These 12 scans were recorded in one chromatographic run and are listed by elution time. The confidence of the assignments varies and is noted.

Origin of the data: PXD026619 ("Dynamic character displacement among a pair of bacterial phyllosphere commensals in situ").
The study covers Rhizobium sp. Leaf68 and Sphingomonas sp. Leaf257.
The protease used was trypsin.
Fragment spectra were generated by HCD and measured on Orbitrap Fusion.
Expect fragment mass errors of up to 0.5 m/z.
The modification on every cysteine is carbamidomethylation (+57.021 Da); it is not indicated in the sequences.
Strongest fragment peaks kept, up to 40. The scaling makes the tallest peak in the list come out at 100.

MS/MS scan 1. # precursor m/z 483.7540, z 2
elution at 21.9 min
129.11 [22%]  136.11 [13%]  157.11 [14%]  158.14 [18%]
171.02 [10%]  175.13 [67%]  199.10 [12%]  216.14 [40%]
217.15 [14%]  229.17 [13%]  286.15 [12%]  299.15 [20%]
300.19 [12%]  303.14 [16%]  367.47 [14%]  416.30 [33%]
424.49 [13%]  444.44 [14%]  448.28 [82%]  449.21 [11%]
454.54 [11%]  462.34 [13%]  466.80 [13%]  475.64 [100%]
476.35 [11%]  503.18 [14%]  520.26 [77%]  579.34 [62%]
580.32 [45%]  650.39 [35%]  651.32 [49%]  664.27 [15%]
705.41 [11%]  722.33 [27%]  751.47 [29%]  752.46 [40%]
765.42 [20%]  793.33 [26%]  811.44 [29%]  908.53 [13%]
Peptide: TNTAYLQR - 99%
Error: +0.4 ppm
Intensity explained: 44%
Annotation: 175.13 (y1); 303.14 (y2); 416.30 (y3); 579.34 (y4); 650.39 (y5); 751.47 (y6); 216.14 (b2); 664.27 (b6); 157.11 (y1-H2O); 158.14 (y1-NH3); 286.15 (y2-NH3); 199.10 (b2-NH3); 299.15 (b3-H2O); 475.64 (p-NH3^2+); 136.11 (immonium Y)

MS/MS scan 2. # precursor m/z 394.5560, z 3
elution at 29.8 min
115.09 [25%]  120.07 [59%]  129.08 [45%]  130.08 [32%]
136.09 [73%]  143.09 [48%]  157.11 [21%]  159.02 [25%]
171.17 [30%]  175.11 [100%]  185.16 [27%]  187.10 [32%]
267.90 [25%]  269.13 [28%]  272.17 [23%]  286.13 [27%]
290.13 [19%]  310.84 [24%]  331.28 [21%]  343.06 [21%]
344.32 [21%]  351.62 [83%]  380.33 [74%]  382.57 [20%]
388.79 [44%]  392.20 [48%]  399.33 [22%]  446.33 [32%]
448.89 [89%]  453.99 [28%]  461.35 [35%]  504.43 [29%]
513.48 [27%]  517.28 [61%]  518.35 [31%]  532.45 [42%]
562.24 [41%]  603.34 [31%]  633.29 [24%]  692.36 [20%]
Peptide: ERLYAAFRR - 99%
Error: -0.3 ppm
Intensity explained: 49%
Annotation: 175.11 (y1); 331.28 (y2); 310.84 (y5^2+); 392.20 (y6^2+); 448.89 (y7^2+); 351.62 (y8^3+); 286.13 (b2); 399.33 (b3); 562.24 (b4); 633.29 (b5); 504.43 (b8^2+); 157.11 (y1-H2O); 269.13 (b2-NH3); 388.79 (p-H2O^3+); 120.07 (immonium F); 136.09 (immonium Y)

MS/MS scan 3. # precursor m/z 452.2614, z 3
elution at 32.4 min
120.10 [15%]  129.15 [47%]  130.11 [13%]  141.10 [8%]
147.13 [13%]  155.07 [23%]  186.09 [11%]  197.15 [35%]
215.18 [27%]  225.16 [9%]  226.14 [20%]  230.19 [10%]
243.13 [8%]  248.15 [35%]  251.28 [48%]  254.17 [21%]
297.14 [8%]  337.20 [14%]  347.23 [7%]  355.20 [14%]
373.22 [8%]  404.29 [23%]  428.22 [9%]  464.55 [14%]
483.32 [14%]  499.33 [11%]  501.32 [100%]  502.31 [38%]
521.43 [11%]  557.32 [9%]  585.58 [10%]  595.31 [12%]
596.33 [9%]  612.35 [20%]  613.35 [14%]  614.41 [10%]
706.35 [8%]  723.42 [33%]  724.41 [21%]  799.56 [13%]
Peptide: ELANKGQIPGVTK - 99%
Error: +0.6 ppm
Intensity explained: 63%
Annotation: 147.13 (y1); 248.15 (y2); 347.23 (y3); 404.29 (y4); 501.32 (y5); 251.28 (y5^2+); 799.56 (y8); 464.55 (y9^2+); 521.43 (y10^2+); 557.32 (y11^2+); 243.13 (b2); 428.22 (b4); 129.15 (y1-H2O); 230.19 (y2-H2O); 483.32 (y5-H2O); 225.16 (b2-H2O); 297.14 (b3-NH3); 595.31 (b6-H2O); 723.42 (b7-H2O); 215.18 (a2); 502.31 (y5 13C)

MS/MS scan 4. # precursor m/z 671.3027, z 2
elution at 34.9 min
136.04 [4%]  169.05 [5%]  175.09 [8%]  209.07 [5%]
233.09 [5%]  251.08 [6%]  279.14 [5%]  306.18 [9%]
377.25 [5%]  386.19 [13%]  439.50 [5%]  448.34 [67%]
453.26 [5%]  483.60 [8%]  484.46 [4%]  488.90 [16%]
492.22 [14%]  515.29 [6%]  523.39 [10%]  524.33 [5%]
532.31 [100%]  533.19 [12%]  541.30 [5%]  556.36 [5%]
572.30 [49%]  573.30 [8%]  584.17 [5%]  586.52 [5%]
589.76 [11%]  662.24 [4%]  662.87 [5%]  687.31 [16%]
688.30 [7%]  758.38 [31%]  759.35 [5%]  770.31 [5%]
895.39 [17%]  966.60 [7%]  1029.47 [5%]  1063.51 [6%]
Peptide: YDPAHADWPNR - 99%
Error: +0.8 ppm
Intensity explained: 74%
Annotation: 175.09 (y1); 386.19 (y3); 572.30 (y4); 687.31 (y5); 758.38 (y6); 895.39 (y7); 448.34 (y7^2+); 483.60 (y8^2+); 1063.51 (y9); 532.31 (y9^2+); 589.76 (y10^2+); 279.14 (b2); 584.17 (b5); 770.31 (b7); 523.39 (y9-H2O^2+); 251.08 (a2); 573.30 (y4 13C); 688.30 (y5 13C); 759.35 (y6 13C)

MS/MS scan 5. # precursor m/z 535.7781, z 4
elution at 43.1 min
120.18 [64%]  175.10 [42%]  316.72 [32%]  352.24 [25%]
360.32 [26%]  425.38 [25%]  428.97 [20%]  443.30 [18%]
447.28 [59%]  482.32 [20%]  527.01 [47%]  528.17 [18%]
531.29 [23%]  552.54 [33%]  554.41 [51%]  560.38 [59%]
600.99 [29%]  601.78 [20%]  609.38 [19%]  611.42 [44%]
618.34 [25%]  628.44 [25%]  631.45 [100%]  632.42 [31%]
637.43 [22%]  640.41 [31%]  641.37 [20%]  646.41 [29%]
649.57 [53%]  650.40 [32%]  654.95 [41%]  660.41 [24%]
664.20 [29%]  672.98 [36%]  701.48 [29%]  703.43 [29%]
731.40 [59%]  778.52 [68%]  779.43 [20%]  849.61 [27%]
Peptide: INREFATSNGSNAFALSGKR - 50% / INREFATSNGSNAFAISGKR - 50%
Annotation (first sequence): 175.10 (y1); 360.32 (y3); 447.28 (y4); 560.38 (y5); 631.45 (y6); 778.52 (y7); 849.61 (y8); 425.38 (y8^2+); 482.32 (y9^2+); 554.41 (y11^2+); 611.42 (y12^2+); 654.95 (y13^2+); 660.41 (b5); 731.40 (b6); 637.43 (b12-H2O^2+); 672.98 (b13-H2O^2+); 703.43 (a6); 531.29 (p-H2O^4+); 120.18 (immonium F); 632.42 (y6 13C); 779.43 (y7 13C)

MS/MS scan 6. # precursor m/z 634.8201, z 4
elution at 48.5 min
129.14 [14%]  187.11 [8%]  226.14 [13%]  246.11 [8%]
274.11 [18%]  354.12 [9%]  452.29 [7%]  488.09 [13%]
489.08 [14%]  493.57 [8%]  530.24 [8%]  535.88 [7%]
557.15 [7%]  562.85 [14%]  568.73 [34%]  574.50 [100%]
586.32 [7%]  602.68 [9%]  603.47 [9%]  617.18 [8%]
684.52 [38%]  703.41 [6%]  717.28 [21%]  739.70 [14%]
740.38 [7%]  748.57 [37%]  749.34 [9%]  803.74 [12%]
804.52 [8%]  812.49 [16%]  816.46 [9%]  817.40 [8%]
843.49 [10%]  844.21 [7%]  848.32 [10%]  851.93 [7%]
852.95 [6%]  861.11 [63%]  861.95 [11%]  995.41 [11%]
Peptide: MKTADIGVPQQYSVDRTHGFSAK - 90%
Error: -1.1 ppm
Intensity explained: 57%
Annotation: 452.29 (y4); 602.68 (y11^2+); 684.52 (y12^2+); 748.57 (y13^2+); 812.49 (y14^2+); 861.11 (y15^2+); 574.50 (y15^3+); 995.41 (y18^2+); 274.11 (b5^2+); 717.28 (b7); 816.46 (b8); 129.14 (y1-H2O); 851.93 (y15-H2O^2+); 530.24 (b5-NH3)

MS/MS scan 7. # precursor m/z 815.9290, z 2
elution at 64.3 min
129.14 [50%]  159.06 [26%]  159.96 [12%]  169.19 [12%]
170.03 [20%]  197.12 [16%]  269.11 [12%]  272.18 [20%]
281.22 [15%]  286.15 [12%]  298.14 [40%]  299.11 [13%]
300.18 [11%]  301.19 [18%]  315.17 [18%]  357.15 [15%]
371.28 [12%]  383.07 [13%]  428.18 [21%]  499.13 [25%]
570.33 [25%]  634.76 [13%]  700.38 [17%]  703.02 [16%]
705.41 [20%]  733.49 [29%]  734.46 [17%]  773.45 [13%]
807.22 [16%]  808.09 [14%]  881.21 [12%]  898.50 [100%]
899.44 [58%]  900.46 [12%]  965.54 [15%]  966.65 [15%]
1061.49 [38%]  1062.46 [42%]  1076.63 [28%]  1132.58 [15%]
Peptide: KWIAAYPTPQNWR - 99%
Error: +1.1 ppm
Intensity explained: 49%
Annotation: 700.38 (y5); 898.50 (y7); 1061.49 (y8); 1132.58 (y9); 315.17 (b2); 428.18 (b3); 570.33 (b5); 733.49 (b6); 298.14 (b2-NH3); 705.41 (a6); 807.22 (p-H2O^2+); 159.06 (immonium W); 734.46 (b6 13C); 899.44 (y7 13C)

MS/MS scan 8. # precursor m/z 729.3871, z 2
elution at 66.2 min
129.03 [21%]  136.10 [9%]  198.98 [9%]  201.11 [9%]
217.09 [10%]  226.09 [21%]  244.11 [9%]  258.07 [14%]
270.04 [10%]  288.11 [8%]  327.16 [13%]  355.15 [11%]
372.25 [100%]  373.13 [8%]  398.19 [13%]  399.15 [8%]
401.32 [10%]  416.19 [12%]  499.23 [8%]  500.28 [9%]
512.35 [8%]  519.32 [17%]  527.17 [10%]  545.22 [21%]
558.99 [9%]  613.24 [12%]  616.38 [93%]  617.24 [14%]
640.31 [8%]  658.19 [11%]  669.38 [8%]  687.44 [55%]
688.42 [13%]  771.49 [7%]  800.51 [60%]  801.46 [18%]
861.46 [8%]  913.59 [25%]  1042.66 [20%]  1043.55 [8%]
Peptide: GAESAEIIAPFPQK - 99%
Error: +2.4 ppm
Intensity explained: 79%
Annotation: 372.25 (y3); 519.32 (y4); 616.38 (y5); 687.44 (y6); 800.51 (y7); 913.59 (y8); 1042.66 (y9); 129.03 (b2); 258.07 (b3); 416.19 (b5); 545.22 (b6); 658.19 (b7); 771.49 (b8); 355.15 (y3-NH3); 669.38 (y6-H2O); 327.16 (b4-H2O); 398.19 (b5-H2O); 527.17 (b6-H2O); 640.31 (b7-H2O); 373.13 (y3 13C); 617.24 (y5 13C); 688.42 (y6 13C); 801.46 (y7 13C); 1043.55 (y9 13C)

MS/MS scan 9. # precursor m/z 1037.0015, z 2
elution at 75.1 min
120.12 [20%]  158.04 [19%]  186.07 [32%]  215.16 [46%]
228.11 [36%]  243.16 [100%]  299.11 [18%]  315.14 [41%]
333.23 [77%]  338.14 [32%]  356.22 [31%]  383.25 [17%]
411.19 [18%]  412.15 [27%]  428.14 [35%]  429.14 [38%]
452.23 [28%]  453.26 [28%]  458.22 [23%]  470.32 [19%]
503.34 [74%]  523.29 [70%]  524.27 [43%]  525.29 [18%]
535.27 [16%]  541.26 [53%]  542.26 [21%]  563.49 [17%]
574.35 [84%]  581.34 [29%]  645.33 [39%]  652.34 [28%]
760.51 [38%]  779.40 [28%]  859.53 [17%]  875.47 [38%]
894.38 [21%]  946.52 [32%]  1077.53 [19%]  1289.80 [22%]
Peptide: ELLNAGADPDMADSVAGLSAR - 99%
Error: +1.9 ppm
Intensity explained: 70%
Annotation: 333.23 (y3); 503.34 (y5); 574.35 (y6); 760.51 (y8); 875.47 (y9); 946.52 (y10); 1077.53 (y11); 1289.80 (y13); 645.33 (y13^2+); 859.53 (y18^2+); 243.16 (b2); 356.22 (b3); 470.32 (b4); 541.26 (b5); 158.04 (y1-NH3); 228.11 (y2-H2O); 338.14 (b3-H2O); 452.23 (b4-H2O); 453.26 (b4-NH3); 523.29 (b5-H2O); 581.34 (b6-NH3); 652.34 (b7-NH3); 215.16 (a2); 542.26 (b5 13C)

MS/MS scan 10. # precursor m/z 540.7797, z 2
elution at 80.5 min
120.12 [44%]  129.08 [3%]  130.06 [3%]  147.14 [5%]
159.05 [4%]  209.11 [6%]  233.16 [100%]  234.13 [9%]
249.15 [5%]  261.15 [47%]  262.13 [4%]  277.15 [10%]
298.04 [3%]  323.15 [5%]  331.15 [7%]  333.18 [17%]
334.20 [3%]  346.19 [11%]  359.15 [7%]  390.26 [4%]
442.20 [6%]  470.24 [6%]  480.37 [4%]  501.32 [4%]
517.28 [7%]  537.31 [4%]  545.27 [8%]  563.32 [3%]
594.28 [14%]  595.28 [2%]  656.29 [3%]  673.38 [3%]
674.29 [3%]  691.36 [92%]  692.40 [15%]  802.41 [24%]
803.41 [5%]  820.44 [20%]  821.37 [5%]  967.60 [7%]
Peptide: LFEPGGFWK - 99%
Error: +0.8 ppm
Intensity explained: 81%
Annotation: 147.14 (y1); 333.18 (y2); 480.37 (y3); 537.31 (y4); 594.28 (y5); 691.36 (y6); 346.19 (y6^2+); 820.44 (y7); 967.60 (y8); 261.15 (b2); 390.26 (b3); 129.08 (y1-H2O); 673.38 (y6-H2O); 802.41 (y7-H2O); 470.24 (b4-NH3); 233.16 (a2); 120.12 (immonium F); 159.05 (immonium W); 595.28 (y5 13C); 692.40 (y6 13C); 821.37 (y7 13C)

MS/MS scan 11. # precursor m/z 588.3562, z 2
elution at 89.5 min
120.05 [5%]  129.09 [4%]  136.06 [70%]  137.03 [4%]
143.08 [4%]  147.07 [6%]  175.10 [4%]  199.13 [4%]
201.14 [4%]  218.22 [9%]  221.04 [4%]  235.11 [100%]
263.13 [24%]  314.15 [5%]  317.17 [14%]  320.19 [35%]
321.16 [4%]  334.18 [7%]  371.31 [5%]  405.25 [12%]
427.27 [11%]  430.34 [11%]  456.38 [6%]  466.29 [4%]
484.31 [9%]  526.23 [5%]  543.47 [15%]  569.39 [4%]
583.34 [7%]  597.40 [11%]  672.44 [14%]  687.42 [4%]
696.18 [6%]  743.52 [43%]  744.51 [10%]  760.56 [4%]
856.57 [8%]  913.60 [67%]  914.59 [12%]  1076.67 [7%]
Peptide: VYGLAELIVAK - 99%
Error: +1.4 ppm
Intensity explained: 80%
Annotation: 147.07 (y1); 218.22 (y2); 317.17 (y3); 430.34 (y4); 543.47 (y5); 672.44 (y6); 743.52 (y7); 856.57 (y8); 913.60 (y9); 1076.67 (y10); 263.13 (b2); 320.19 (b3); 129.09 (y1-H2O); 201.14 (y2-NH3); 235.11 (a2); 405.25 (a4); 136.06 (immonium Y); 744.51 (y7 13C); 914.59 (y9 13C)

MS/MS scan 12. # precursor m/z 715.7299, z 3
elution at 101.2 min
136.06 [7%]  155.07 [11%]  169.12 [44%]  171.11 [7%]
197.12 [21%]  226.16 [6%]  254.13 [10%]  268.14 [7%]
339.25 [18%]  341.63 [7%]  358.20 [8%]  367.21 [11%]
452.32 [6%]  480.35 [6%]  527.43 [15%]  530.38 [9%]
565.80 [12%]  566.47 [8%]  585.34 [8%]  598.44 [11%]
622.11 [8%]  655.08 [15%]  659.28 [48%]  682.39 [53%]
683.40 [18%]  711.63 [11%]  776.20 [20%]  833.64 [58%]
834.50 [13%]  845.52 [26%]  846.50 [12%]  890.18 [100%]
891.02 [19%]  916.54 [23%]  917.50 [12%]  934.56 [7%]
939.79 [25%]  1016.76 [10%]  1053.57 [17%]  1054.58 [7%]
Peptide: LGPVLDEILAAHAYPPAIER - 99%
Error: +2.3 ppm
Intensity explained: 76%
Annotation: 585.34 (y5); 682.39 (y6); 341.63 (y6^2+); 845.52 (y7); 916.54 (y8); 1053.57 (y9); 527.43 (y9^2+); 598.44 (y11^2+); 655.08 (y12^2+); 711.63 (y13^2+); 776.20 (y14^2+); 833.64 (y15^2+); 890.18 (y16^2+); 939.79 (y17^2+); 659.28 (y18^3+); 1016.76 (y19^2+); 171.11 (b2); 268.14 (b3); 367.21 (b4); 480.35 (b5); 339.25 (a4); 452.32 (a5); 136.06 (immonium Y); 683.40 (y6 13C); 846.50 (y7 13C); 917.50 (y8 13C); 1054.58 (y9 13C)